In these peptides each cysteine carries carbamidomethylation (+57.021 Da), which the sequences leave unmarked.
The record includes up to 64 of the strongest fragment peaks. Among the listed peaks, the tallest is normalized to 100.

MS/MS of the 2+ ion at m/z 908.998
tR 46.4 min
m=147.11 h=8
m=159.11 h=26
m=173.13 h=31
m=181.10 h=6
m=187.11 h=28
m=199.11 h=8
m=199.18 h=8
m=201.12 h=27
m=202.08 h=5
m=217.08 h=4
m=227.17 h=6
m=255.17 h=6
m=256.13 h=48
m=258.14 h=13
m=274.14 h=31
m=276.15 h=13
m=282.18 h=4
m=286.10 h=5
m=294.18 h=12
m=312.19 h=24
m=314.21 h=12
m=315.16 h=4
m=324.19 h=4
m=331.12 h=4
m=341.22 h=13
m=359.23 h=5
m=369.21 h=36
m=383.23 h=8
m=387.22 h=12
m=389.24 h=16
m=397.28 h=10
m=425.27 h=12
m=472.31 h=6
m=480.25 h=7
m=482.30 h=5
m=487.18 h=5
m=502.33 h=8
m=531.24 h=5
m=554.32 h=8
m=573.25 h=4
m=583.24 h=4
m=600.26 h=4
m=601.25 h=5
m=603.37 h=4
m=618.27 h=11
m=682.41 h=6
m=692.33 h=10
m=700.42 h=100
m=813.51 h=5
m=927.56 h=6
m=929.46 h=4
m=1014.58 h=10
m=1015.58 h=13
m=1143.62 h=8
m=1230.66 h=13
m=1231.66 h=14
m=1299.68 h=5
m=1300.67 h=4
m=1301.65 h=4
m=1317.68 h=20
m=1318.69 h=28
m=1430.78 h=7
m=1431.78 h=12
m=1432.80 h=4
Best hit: SVSLLSSESNIPTLIEK, high
Modified residues: none
Elemental formula: C79H137N19O29
Monoisotopic mass: 1815.9830 Da
Cleavages seen: 15 of 16
From protein: Nucleoporin NUP84 (NUP84, P52891)
Position in protein: 603-619
Organism: Saccharomyces cerevisiae
Precursor neutral mass: 1815.981 Da
Ion assignments: 147.11 [y1] | 159.11 [a2] | 173.13 [internal-SL-28] | 181.10 [internal-PT-18] | 187.11 [b2] | 199.11 [internal-PT] | 199.18 [internal-LL-28] | 201.12 [internal-SL] | 202.08 [internal-SN] | 217.08 [internal-SE] | 227.17 [internal-LL] | 256.13 [b3-18] | 258.14 [y2-18] | 274.14 [b3] | 276.15 [y2] | 294.18 [internal-IPT-18] | 312.19 [internal-IPT] | 314.21 [internal-SLL] | 315.16 [internal-SNI] | 331.12 [internal-ESN] | 359.23 [a4] | 369.21 [b4-18] | 387.22 [b4] | 389.24 [y3] | 425.27 [internal-IPTL] | 482.30 [b5-18] | 502.33 [y4] | 554.32 [internal-PTLIE] | 603.37 [y5] | 682.41 [y6-18] | 700.42 [y6] | 813.51 [y7] | 927.56 [y8] | 1014.58 [y9] | 1015.58 [y9+i] | 1143.62 [y10] | 1230.66 [y11] | 1231.66 [y11+i] | 1299.68 [y12-18] | 1300.67 [y12-17] | 1317.68 [y12] | 1318.69 [y12+i] | 1430.78 [y13] | 1431.78 [y13+i]

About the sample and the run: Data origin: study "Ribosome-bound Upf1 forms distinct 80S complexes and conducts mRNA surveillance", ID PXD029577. Derived from Saccharomyces cerevisiae. enzyme=trypsin.